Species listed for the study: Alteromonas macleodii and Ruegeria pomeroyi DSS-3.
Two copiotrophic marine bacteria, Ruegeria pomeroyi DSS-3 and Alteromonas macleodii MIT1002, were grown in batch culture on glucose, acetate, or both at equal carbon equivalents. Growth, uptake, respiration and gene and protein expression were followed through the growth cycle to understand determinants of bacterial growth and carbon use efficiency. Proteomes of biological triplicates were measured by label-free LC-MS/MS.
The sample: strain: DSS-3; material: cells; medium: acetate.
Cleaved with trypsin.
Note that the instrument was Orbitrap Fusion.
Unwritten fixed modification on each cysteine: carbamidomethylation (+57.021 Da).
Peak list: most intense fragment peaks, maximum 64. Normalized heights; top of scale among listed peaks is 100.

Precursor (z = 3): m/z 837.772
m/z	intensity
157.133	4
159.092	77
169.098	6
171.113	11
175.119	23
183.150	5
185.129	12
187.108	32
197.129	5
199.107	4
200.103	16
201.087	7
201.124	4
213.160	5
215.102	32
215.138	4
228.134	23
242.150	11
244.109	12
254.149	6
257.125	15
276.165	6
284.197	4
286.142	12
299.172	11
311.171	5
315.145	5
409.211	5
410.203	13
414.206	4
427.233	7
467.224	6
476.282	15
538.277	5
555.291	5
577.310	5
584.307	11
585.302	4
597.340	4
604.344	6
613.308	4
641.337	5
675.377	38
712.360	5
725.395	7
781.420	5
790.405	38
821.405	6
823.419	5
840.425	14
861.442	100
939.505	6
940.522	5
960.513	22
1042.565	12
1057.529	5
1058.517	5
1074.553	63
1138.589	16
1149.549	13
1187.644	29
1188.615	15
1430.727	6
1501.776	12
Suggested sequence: DVAQGLQGAVAAGWLNVADAQSLTR
How sure: firm, 99%
Mods: none
Chemical formula: C108H175N33O36
Matched intensity: 79%
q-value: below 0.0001
Residues whose order the peaks leave open: D1-V2, G5-L6, G8-A9, S22-L23
Explained peaks:
861.442 y8
159.092 imm(W)
1074.553 y10
675.377 y6
790.405 y7
215.102 b2
187.108 a2
1187.644 y11
175.119 y1
228.134 internal-LN
960.513 y9
1138.589 b13
200.103 internal-AQ
476.282 y4
257.125 internal-AQG
840.425 b9
1501.776 y14
244.109 internal-GW
286.142 b3
171.113 internal-VA
242.150 internal-LQ
299.172 internal-VAQ
584.307 b6
427.233 internal-QGLQ
276.165 y2
604.344 y5
939.505 b10
1430.727 y13
1057.529 y10-NH3
197.129 internal-LT-H2O
712.360 b7
315.145 internal-AGW
215.138 internal-LT
414.206 b4
201.124 internal-SL